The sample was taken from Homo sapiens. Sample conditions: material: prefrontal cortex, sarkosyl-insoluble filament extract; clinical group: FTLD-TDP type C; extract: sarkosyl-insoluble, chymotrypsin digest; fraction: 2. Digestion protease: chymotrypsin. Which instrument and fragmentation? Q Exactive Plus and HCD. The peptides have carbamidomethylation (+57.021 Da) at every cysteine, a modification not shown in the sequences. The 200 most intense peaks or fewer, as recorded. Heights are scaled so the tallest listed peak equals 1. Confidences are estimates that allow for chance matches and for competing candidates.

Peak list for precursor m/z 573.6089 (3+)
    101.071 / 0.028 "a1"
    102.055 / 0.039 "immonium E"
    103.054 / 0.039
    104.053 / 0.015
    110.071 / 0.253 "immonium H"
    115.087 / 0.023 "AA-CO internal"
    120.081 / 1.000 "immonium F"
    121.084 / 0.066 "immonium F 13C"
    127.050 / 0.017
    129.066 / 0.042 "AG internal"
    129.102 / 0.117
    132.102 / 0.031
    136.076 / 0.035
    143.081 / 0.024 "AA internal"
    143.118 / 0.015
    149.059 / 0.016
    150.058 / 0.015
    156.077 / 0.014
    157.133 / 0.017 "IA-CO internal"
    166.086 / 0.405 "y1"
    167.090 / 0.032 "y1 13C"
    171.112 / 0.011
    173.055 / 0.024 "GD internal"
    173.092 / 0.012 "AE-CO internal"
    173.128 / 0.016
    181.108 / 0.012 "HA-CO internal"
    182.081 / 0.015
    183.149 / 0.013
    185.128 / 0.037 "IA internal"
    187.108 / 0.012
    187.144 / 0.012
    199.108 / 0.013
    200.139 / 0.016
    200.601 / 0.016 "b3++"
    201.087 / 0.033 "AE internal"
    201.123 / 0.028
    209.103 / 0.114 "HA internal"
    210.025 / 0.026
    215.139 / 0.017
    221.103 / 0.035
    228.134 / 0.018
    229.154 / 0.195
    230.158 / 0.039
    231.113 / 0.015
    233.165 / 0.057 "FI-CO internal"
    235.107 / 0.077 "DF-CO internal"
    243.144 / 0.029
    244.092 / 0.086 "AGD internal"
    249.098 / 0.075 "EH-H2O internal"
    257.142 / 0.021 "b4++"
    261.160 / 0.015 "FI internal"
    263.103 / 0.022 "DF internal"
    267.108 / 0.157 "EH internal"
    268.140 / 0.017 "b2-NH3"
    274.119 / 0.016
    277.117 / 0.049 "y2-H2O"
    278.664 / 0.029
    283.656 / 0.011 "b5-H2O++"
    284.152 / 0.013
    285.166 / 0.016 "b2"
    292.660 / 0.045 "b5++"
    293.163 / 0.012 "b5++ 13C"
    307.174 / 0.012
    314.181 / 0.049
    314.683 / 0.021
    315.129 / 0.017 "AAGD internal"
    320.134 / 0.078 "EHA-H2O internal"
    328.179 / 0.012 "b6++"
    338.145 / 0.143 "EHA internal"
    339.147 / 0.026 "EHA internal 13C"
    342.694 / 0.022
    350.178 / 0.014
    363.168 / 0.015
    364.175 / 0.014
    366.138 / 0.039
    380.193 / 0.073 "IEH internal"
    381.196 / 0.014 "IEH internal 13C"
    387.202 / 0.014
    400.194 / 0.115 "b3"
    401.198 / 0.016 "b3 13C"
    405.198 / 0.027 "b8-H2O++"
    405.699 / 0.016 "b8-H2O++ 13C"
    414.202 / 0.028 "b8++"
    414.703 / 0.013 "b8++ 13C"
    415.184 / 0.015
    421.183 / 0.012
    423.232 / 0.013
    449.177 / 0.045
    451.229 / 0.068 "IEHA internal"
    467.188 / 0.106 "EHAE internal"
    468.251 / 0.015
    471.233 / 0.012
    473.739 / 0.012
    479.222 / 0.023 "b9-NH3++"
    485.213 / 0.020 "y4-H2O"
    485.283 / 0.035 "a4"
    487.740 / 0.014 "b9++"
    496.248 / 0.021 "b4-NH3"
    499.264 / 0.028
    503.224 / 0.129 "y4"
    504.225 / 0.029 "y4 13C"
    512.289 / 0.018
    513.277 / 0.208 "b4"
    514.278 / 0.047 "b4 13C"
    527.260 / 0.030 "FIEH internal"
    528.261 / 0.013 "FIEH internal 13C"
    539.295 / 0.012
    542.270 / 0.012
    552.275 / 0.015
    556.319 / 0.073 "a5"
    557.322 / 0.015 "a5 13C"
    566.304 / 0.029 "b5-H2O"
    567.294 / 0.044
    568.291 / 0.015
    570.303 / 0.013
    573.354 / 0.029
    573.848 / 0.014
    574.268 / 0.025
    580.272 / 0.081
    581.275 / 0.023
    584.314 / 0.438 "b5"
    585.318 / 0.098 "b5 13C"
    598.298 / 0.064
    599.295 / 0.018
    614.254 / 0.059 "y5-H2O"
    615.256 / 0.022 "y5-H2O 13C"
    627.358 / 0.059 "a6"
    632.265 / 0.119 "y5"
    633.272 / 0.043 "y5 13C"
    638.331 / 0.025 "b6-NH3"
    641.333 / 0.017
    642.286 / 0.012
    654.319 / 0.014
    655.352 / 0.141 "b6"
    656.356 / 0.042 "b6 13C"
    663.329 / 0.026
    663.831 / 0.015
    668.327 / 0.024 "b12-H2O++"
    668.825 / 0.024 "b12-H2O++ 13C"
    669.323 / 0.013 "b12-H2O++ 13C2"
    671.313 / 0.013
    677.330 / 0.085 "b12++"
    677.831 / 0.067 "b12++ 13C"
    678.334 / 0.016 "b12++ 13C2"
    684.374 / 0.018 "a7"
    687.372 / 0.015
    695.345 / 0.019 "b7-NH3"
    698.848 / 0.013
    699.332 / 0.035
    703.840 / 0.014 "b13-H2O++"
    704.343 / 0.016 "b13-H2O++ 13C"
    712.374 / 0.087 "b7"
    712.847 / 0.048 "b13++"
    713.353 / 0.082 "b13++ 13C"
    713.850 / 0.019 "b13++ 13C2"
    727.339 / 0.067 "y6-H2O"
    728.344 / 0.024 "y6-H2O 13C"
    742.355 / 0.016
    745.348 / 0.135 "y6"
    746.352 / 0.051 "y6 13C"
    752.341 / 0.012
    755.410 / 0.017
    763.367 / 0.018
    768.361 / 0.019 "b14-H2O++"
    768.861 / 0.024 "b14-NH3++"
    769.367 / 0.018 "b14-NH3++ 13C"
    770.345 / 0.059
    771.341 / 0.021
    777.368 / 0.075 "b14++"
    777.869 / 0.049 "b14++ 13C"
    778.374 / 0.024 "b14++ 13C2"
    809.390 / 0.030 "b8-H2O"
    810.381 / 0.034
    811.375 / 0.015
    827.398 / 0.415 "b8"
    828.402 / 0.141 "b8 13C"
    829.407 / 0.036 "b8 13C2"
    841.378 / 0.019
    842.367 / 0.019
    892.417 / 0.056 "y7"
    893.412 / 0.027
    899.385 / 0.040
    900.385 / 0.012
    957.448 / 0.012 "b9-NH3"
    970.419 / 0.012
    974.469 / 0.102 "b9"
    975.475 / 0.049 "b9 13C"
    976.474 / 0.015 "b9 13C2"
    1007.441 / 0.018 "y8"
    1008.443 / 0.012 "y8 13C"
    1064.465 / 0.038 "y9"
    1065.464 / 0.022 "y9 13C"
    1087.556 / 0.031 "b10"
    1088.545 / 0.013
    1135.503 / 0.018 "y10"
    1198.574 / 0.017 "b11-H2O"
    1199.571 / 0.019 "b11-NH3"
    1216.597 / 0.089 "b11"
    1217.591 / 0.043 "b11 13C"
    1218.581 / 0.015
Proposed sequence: QRDIAAGDFIEHAEF
Probability: 0.99
Other possibilities: none found
PTMs: none; Formula: C76H111N21O25; Calculated monoisotopic mass: 1717.8060 Da; Matched intensity: 78%; Bond coverage: 13 of 14; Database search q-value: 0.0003; Protein: Guanylate kinase (GUK1, Q16774); Location: 62-76; Organism: Homo sapiens; Neutral mass: 1717.805 Da; Specificity: one end was not made by the enzyme; Order taken from the database: Q1-R2